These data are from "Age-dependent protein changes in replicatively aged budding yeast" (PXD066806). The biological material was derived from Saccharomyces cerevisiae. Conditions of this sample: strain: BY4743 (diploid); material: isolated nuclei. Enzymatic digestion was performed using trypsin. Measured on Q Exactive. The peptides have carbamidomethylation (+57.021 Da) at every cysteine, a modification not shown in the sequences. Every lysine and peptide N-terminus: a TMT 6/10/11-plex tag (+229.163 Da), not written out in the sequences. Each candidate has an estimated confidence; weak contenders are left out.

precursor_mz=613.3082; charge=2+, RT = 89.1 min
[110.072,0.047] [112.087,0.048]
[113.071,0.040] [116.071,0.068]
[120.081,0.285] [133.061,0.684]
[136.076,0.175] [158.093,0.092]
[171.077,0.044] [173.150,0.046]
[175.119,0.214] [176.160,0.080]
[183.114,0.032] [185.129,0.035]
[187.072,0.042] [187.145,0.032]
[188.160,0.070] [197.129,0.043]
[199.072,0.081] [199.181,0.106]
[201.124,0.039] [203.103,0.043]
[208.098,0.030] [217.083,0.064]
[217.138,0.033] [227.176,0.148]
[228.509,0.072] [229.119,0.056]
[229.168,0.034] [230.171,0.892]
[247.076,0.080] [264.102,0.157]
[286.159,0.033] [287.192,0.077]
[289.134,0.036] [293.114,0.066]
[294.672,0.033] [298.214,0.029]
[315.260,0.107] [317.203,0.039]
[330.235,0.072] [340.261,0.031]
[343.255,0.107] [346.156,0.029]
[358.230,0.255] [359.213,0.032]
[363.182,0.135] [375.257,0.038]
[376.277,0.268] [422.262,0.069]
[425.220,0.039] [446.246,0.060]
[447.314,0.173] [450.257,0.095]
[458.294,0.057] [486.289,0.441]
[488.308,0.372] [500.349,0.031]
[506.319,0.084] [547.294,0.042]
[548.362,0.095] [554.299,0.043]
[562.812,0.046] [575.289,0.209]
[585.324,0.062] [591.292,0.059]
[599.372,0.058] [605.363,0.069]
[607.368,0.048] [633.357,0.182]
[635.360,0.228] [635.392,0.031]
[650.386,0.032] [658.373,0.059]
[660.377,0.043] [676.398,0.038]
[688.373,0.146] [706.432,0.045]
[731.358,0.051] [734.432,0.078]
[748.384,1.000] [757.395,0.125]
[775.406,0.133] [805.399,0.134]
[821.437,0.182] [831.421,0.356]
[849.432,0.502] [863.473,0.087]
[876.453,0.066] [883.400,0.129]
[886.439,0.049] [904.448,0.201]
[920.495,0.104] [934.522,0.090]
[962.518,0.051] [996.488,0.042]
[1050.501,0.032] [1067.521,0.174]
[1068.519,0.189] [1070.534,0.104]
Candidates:
- QQFDTIMN - 0.99
PTMs: only the fixed ones | Chemical formula: C50[13C]4H85N12[15N]O17S | Monoisotopic mass: 1224.6012 Da | Precursor error: +0.6 ppm | Intensity explained: 45% | Species: Saccharomyces cerevisiae | Neutral mass: 1224.602 Da | Termini: one end was not made by the enzyme | Residues the ladder does not order: none
Assigned peaks: immonium F = 120.081, y1 = 133.061, intact tag = 230.171, y2-NH3 = 247.076, y2 = 264.102, a1 = 330.235, b1 = 358.230, a2 = 458.294, b2 = 486.289, a3 = 605.363, b3 = 633.357, b4-NH3 = 731.358, b4 = 748.384, a5 = 821.437, b5-H2O = 831.421, b5 = 849.432, a6 = 934.522, b6 = 962.518